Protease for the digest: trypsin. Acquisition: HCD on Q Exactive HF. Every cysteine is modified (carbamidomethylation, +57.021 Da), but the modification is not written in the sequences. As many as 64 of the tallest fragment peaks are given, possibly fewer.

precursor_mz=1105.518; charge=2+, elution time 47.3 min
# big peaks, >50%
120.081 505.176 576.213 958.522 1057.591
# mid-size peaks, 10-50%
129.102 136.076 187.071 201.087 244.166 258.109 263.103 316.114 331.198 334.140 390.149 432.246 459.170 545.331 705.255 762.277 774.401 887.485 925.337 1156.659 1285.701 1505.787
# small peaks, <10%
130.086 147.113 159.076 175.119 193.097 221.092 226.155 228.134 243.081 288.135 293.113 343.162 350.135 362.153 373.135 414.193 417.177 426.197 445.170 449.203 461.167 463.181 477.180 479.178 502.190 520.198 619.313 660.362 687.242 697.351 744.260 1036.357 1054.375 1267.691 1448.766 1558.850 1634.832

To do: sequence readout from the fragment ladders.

The precursor's neutral mass is 2209.021 Da, given m/z 1105.518 and charge 2+.

y ions read from the C-terminal end; the starting point is water plus a proton (19.018):
y1 147.113: +128.095 = K
y2 244.166: +97.053 = P
y3 331.198: +87.032 = S
y4 432.246: +101.048 = T
y5 545.331: +113.085 = L/I
y6 660.362: +115.031 = D
y7 774.401: +114.039 = N
y8 887.485: +113.084 = L/I
y9 958.522: +71.037 = A
y10 1057.591: +99.069 = V
y11 1156.659: +99.068 = V
y12 1285.701: +129.042 = E
y13 1448.766: +163.065 = Y
y14 1505.787: +57.021 = G
y15 1634.832: +129.045 = E
Step from the final y ion to the whole peptide (MH+): 575.20 = a gap, not read here

In the b series, reading runs from the N-terminus and begins at a proton (1.007):
b 243.081: +242.074 = a gap, not read here
b 390.149: +147.068 = F
b 505.176: +115.027 = D
b 576.213: +71.037 = A
b 705.255: +129.042 = E
b 762.277: +57.022 = G
b 925.337: +163.060 = Y
b 1054.375: +129.038 = E

Putting the steps together: <242.074>FDAEGYEVVALNDLTSPK. This is not a full sequence. Any L could be I.

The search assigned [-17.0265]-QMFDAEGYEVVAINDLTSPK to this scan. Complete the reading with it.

[-17.0265]-QM weighs 242.073, for the gap of 242.074.
The whole peptide comes to 2209.025 Da, against 2209.021 measured.

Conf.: firm
Assigned peaks: 147.113 y1+; 244.166 y2+; 331.198 y3+; 432.246 y4+; 545.331 y5+; 660.362 y6+; 774.401 y7+; 887.485 y8+; 958.522 y9+; 1057.591 y10+; 1156.659 y11+; 1285.701 y12+; 1448.766 y13+; 1505.787 y14+; 1634.832 y15+; 243.081 b2+; 390.149 b3+; 505.176 b4+; 576.213 b5+; 705.255 b6+; 762.277 b7+; 925.337 b8+; 1054.375 b9+; 129.102 y1-H2O+; 130.086 y1-NH3+; 226.155 y2-H2O+; 1267.691 y12-H2O+; 687.242 b6-H2O+; 744.260 b7-H2O+; 362.153 a3+; 477.180 a4+; 159.076 int DA-CO; 187.071 int DA; 193.097 int GY-CO; 201.087 int AE; 221.092 int GY; 228.134 int IN; 258.109 int AEG; 263.103 int FD; 293.113 int YE; 316.114 int DAE; 334.140 int FDA; 343.162 int IND; 350.135 int EGY; 373.135 int DAEG; 449.203 int GYEV; 463.181 int FDAE; 479.178 int EGYE; 120.081 Imm-F; 136.076 Imm-Y